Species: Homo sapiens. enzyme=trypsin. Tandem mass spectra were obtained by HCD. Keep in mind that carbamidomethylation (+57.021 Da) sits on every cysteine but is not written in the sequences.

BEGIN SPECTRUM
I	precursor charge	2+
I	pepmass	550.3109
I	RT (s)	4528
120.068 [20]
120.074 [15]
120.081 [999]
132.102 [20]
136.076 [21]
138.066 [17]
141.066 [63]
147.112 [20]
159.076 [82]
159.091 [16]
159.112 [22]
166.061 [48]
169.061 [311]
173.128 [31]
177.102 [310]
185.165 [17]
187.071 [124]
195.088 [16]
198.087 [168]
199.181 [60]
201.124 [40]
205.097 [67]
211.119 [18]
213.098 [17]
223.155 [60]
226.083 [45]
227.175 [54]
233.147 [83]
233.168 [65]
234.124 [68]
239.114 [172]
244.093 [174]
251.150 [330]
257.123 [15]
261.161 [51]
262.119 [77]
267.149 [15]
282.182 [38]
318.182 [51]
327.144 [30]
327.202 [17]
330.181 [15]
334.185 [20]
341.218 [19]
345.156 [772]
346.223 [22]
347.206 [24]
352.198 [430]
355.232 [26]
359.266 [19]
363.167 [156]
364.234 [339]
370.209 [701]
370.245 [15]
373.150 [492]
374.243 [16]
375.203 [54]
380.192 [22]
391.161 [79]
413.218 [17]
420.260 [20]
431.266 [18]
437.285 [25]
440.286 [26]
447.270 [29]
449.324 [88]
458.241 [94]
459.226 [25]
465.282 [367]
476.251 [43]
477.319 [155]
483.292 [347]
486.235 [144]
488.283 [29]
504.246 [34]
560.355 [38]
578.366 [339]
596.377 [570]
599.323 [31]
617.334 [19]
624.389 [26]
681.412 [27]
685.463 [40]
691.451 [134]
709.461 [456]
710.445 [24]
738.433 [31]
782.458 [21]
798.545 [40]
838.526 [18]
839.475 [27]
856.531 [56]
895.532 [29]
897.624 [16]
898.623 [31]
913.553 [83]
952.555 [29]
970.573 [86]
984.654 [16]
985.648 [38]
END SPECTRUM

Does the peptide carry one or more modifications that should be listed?
Modifications to report: none.

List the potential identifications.
EGGFLLLHTL
How sure: 99%

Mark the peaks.
120.081 -> imm(F) | 370.209 -> y3+ | 596.377 -> y5+ | 373.150 -> b4-H2O+ | 709.461 -> y6+ | 352.198 -> y3-H2O+ | 465.282 -> y4-H2O+ | 483.292 -> y4+ | 578.366 -> y5-H2O+ | 364.234 -> internal LLH | 251.150 -> internal LH | 169.061 -> b2-H2O+ | 177.102 -> internal GF-CO | 244.093 -> b3+ | 239.114 -> internal HT | 363.167 -> a4+ | 477.319 -> internal LLLH | 486.235 -> b5-H2O+ | 691.451 -> y6-H2O+ | 187.071 -> b2+ | 970.573 -> y9+ | 233.147 -> y2+ | 913.553 -> y8+ | 159.076 -> a2+ | 391.161 -> b4+ | 262.119 -> internal GGF | 205.097 -> internal GF | 233.168 -> internal FL-CO | 199.181 -> internal LL-CO | 223.155 -> internal LH-CO | 856.531 -> y7+ | 227.175 -> internal LL | 375.203 -> internal GGFL | 261.161 -> internal FL | 318.182 -> internal GFL | 226.083 -> b3-H2O+ | 476.251 -> a5+ | 504.246 -> b5+ | 599.323 -> b6-H2O+ | 895.532 -> y8-H2O+ | 952.555 -> y9-H2O+ | 355.232 -> y6++ | 132.102 -> y1+ | 617.334 -> b6+ | 211.119 -> internal HT-CO | 431.266 -> internal GFLL | 838.526 -> y7-H2O+ | 374.243 -> internal FLL

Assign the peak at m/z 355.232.
Identity of m/z 355.232: y6++ - the last 6 residues (LLLHTL), charge 2+.

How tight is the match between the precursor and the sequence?
theoretical_mz=550.3109; error=-0.1 ppm.